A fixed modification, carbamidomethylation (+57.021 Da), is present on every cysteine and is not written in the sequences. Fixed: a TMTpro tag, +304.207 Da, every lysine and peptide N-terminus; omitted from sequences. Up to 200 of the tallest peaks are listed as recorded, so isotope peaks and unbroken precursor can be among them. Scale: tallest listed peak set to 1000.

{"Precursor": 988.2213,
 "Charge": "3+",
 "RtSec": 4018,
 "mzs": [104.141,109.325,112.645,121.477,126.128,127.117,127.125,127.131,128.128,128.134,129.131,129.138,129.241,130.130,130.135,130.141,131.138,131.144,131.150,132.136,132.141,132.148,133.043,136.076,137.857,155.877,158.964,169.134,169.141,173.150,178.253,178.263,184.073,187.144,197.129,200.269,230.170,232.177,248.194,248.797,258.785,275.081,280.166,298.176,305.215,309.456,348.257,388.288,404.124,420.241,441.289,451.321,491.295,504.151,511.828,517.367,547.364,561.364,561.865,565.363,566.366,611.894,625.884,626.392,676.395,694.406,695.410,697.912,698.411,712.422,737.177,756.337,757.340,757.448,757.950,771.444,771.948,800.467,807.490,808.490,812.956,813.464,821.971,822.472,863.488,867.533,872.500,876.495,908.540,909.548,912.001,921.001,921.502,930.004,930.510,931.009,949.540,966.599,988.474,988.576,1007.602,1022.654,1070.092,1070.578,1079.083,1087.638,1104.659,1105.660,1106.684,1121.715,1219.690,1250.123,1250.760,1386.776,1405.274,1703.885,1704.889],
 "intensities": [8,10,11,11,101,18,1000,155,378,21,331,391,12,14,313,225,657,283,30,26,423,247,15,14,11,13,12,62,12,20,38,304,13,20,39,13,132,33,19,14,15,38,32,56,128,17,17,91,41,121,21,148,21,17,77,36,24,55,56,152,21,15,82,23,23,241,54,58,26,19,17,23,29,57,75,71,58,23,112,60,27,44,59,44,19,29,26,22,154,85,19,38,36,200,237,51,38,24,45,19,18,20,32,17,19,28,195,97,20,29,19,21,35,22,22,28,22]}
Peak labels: 126.128 -> reporter; 127.125 -> reporter; 127.131 -> reporter; 128.128 -> reporter; 128.134 -> reporter; 129.131 -> reporter; 129.138 -> reporter; 130.130 -> reporter; 130.135 -> reporter; 130.141 -> reporter; 131.138 -> reporter; 131.144 -> reporter; 131.150 -> reporter; 132.136 -> reporter; 132.141 -> reporter; 132.148 -> reporter; 169.134 -> internal PV-CO; 197.129 -> internal PV; 280.166 -> internal PVT-H2O; 298.176 -> internal PVT; 305.215 -> cleaved tag; 420.241 -> b1; 451.321 -> y1; 511.828 -> b4++; 561.364 -> b5++; 561.865 -> b5++ isotope; 565.363 -> y2; 566.366 -> y2 isotope; 625.884 -> b6++; 676.395 -> y3-H2O; 694.406 -> y3; 695.410 -> y3 isotope; 697.912 -> b8++; 698.411 -> b8++ isotope; 771.444 -> b9++; 771.948 -> b9++ isotope; 807.490 -> y4; 808.490 -> y4 isotope; 812.956 -> b10-H2O++; 813.464 -> b10-NH3++; 821.971 -> b10++; 822.472 -> b10++ isotope; 863.488 -> b11-H2O++; 872.500 -> b11++; 908.540 -> y5; 909.548 -> y5 isotope; 921.001 -> b12-H2O++; 921.502 -> b12-H2O++ isotope; 930.004 -> b12++; 930.510 -> b12++ isotope; 931.009 -> b12++ 2nd isotope; 1007.602 -> y6; 1022.654 -> b4; 1087.638 -> y7-NH3; 1104.659 -> y7; 1105.660 -> y7 isotope; 1121.715 -> b5; 1219.690 -> y8; 1250.760 -> b6
Hits: {"DGKLVESGFTTDPVTIENK": 0.99}
Calculated mass: 2961.6481 Da
Bonds covered: 15 of 18
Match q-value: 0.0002
Source protein: Immunoglobulin heavy constant mu (Ighm, P01872)
Residues: 152-170
Observed mass: 2961.642 Da

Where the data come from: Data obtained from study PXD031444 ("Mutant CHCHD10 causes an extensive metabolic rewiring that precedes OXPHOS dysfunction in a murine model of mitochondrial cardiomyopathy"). Sample source (organism): Mus musculus. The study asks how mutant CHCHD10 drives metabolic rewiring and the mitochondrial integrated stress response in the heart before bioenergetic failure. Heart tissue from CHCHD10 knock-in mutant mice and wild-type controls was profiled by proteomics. Sample conditions: material: heart. For digestion, trypsin was used. Setup: Orbitrap Fusion Lumos, HCD.